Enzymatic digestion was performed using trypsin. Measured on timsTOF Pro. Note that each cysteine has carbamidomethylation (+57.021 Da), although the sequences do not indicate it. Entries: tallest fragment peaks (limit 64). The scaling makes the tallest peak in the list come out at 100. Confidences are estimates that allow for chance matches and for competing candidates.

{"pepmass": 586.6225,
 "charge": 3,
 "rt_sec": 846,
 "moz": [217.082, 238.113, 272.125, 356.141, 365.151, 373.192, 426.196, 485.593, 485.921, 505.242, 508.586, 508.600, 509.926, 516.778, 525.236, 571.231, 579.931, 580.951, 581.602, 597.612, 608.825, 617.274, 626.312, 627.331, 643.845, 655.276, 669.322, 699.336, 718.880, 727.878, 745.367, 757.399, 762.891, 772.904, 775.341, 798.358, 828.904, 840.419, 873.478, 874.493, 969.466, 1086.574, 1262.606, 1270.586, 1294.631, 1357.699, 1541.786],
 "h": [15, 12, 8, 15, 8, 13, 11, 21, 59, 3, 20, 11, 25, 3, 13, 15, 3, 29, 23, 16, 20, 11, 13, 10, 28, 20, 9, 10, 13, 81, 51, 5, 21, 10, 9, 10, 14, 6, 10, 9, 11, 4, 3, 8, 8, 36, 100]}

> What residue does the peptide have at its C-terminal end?
K = lysine.

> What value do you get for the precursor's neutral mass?
1756.846 Da; that is (m/z − 1.00728) times 3.

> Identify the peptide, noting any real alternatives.
TDSPAAENVKPAAEETK
Chance of being right: 99%

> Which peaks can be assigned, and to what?
y15 1541.786
y14²⁺ 727.878
y7 745.367
y13 1357.699
prec-NH3³⁺ 580.951
y12²⁺ 643.845
y15-NH3²⁺ 762.891
b2 217.082
y16²⁺ 828.904
y7²⁺ 373.192
y14-H2O²⁺ 718.880
b6-H2O 525.236
y8 873.478
internal AAE 272.125
y10 1086.574

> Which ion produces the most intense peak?
At m/z 1541.786 the ion is y15, which denotes the last 15 residues (SPAAENVKPAAEETK), charge 1+.